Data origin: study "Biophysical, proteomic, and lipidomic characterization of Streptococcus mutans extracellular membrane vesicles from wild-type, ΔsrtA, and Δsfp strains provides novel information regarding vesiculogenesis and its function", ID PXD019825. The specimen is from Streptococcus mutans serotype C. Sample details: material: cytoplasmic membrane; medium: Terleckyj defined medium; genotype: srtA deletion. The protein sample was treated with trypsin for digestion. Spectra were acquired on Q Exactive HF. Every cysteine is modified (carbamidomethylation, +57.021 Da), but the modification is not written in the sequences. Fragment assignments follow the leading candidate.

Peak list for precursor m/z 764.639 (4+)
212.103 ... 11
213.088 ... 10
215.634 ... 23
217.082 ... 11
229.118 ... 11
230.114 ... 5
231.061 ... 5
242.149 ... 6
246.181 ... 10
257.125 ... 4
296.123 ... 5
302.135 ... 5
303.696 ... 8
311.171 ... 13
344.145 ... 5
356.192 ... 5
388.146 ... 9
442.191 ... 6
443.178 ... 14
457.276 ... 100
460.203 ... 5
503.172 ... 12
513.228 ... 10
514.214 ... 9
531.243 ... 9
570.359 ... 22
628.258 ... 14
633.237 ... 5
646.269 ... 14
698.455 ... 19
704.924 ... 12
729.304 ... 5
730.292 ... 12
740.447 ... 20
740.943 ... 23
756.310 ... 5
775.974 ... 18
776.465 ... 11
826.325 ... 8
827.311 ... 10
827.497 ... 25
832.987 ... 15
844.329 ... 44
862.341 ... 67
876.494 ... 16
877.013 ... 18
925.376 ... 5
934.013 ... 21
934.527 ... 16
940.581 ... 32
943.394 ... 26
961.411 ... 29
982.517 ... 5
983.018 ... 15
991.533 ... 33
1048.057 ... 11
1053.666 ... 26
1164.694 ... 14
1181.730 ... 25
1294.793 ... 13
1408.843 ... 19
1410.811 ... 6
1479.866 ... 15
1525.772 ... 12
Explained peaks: [(246.181, "y2 +VK"), (457.276, "y4 +PN"), (570.359, "y5 +L"), (698.455, "y6 +K"), (827.497, "y7 +E"), (940.581, "y8 +L"), (1053.666, "y9 +I"), (1181.730, "y10 +Q"), (1294.793, "y11 +L"), (1408.843, "y12 +N"), (704.924, "y12^2+"), (1479.866, "y13 +A"), (740.447, "y13^2+"), (775.974, "y14^2+ +A"), (832.987, "y15^2+ +N"), (876.494, "y16^2+ +S"), (934.013, "y17^2+ +D"), (991.533, "y18^2+ +D"), (1048.057, "y19^2+ +I"), (230.114, "b2 +QT"), (460.203, "b4 +TE"), (531.243, "b5 +A"), (646.269, "b6 +D"), (862.341, "b8 +TD"), (961.411, "b9 +V"), (1164.694, "y10-NH3"), (982.517, "y18-H2O^2+"), (983.018, "y18-NH3^2+"), (212.103, "b2-H2O"), (213.088, "b2-NH3"), (442.191, "b4-H2O"), (443.178, "b4-NH3"), (513.228, "b5-H2O"), (514.214, "b5-NH3"), (628.258, "b6-H2O"), (729.304, "b7-H2O"), (730.292, "b7-NH3"), (844.329, "b8-H2O"), (943.394, "b9-H2O"), (217.082, "int DT"), (229.118, "int ID"), (231.061, "int DD"), (242.149, "int LQ"), (257.125, "int NAA"), (302.135, "int TEA"), (311.171, "int PNV"), (344.145, "int IDD"), (356.192, "int NLQ"), (388.146, "int DSNA"), (740.943, "y13^2+ isotope")]
What it could be:
1. QTTEADTDVIDDSNAANLQILEKLPNVK, probability 99%
Modified residues: none
Molecular formula: C129H215N35O50
Monoisotopic mass: 3054.5357 Da
Cleavages seen: 22 of 27
Protein match: Glucosyltransferase-I (gtfB, P08987)
Residues: 136-163
Species: Streptococcus mutans
Stretches of unproven order: Q1-T2, T3-E4, T7-D8, P25-N26, V27-K28